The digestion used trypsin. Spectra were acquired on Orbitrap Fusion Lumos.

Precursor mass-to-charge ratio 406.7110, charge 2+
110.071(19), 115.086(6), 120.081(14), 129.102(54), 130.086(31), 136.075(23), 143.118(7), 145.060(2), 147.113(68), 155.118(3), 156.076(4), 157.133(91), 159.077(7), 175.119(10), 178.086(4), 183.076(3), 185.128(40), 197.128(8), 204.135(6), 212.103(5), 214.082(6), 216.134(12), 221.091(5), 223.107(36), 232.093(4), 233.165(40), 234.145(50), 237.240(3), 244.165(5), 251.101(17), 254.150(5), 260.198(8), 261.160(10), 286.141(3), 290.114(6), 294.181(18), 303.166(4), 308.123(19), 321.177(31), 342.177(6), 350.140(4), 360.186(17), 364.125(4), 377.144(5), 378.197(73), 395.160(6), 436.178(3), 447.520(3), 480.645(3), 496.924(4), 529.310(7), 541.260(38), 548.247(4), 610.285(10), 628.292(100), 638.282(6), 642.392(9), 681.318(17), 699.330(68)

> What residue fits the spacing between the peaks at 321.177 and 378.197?
The spacing comes out at 57.020. That corresponds to glycine (G), residue mass 57.021.

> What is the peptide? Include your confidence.
LASYGSSK (high)

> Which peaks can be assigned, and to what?
129.102 y1-H2O, 130.086 y1-NH3, 136.075 Imm-Y, 145.060 int(GS), 147.113 y1, 157.133 a2, 159.077 int(AS), 185.128 b2, 214.082 int(GSS-H2O), 216.134 y2-H2O, 221.091 int(YG), 223.107 int(SY-CO), 232.093 int(GSS), 234.145 y2, 244.165 a3, 251.101 int(SY), 254.150 b3-H2O, 290.114 int(SYG-H2O), 303.166 y3-H2O, 308.123 int(SYG), 321.177 y3, 360.186 y4-H2O, 378.197 y4, 541.260 y5, 610.285 y6-H2O, 628.292 y6, 681.318 y7-H2O, 699.330 y7